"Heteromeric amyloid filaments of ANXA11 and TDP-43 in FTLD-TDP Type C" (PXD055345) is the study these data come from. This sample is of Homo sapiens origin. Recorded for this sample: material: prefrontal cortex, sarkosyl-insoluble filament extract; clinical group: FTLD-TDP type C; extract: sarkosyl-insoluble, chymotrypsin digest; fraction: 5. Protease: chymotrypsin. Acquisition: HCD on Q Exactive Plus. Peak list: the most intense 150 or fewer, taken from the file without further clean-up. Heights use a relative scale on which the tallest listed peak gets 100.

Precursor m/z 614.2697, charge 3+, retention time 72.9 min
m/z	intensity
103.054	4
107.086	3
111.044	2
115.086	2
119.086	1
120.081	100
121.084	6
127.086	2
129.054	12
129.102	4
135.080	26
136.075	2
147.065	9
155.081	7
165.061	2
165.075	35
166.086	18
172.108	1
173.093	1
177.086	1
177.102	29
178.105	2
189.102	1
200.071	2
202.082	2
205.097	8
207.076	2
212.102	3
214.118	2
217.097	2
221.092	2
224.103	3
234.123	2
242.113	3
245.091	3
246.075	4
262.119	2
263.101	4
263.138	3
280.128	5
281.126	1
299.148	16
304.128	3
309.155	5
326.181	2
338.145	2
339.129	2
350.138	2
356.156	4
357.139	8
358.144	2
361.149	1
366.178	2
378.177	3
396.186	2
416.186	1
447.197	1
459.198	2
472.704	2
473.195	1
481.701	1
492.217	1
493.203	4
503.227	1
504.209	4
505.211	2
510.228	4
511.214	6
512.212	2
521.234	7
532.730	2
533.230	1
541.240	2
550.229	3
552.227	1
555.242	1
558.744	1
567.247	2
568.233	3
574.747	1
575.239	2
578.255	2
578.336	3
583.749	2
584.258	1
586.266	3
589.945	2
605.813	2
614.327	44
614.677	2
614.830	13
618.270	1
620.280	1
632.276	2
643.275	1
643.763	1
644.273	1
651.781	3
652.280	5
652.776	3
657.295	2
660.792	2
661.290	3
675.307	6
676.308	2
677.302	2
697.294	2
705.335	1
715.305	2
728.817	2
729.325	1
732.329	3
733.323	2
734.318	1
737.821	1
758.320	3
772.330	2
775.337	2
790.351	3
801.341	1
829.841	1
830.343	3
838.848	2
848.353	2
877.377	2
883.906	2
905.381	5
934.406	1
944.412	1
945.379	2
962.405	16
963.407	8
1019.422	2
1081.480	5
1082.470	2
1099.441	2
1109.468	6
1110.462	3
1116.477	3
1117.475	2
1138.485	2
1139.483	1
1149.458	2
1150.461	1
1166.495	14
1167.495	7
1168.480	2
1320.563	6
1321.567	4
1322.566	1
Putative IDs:
* GFGDSRGGGGNFGPGPGSNF (prob. 0.99)
Modifications: none
Error: -2.8 ppm
Explained intensity: 54%
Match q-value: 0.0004
Protein match: Heterogeneous nuclear ribonucleoproteins A2/B1 (HNRNPA2B1, P22626)
Residues: 208-227
Identified fragments: 166.086 [y1 +F], 280.128 [y2 +N], 521.234 [y5 +PGS], 578.255 [y6 +G], 675.307 [y7 +P], 732.329 [y8 +G], 790.351 [y17^2], 205.097 [b2 +GF], 262.119 [b3 +G], 620.280 [b6 +DSR], 677.302 [b7 +G], 962.405 [b11], 481.701 [b11^2], 1109.468 [b12 +F], 555.242 [b12^2], 1166.495 [b13 +G], 583.749 [b13^2], 632.276 [b14^2 +P], 1320.563 [b15 +G], 660.792 [b15^2], 737.821 [b17^2 +PG], 263.101 [y2-NH3], 503.227 [y5-H2O], 504.209 [y5-NH3], 657.295 [y7-H2O], 715.305 [y8-NH3], 830.343 [b10-H2O], 945.379 [b11-NH3], 472.704 [b11-H2O^2], 473.195 [b11-NH3^2], 1149.458 [b13-NH3], 574.747 [b13-H2O^2], 575.239 [b13-NH3^2], 651.781 [b15-H2O^2], 652.280 [b15-NH3^2], 728.817 [b17-H2O^2], 772.330 [b18-H2O^2], 829.841 [b19-NH3^2], 177.102 [a2], 234.123 [a3], 934.406 [a11], 1081.480 [a12], 127.086 [internal GP-CO], 155.081 [internal GP], 202.082 [internal SN], 212.102 [internal GPG], 224.103 [internal PGS-H2O], 242.113 [internal PGS], 309.155 [internal GPGP], 356.156 [internal PGSN], 396.186 [internal PGPGS], 416.186 [internal GDSR], 510.228 [internal PGPGSN], 120.081 [imm. F], 121.084 [imm. F+i], 178.105 [a2+i], 505.211 [y5-NH3+i], 652.776 [b15-NH3^2+i], 661.290 [b15^2+i], 676.308 [y7+i], 729.325 [b17-H2O^2+i], 963.407 [b11+i], 1110.462 [b12+i], 1150.461 [b13-NH3+i], 1167.495 [b13+i], 1321.567 [b15+i], 1322.566 [b15+2i]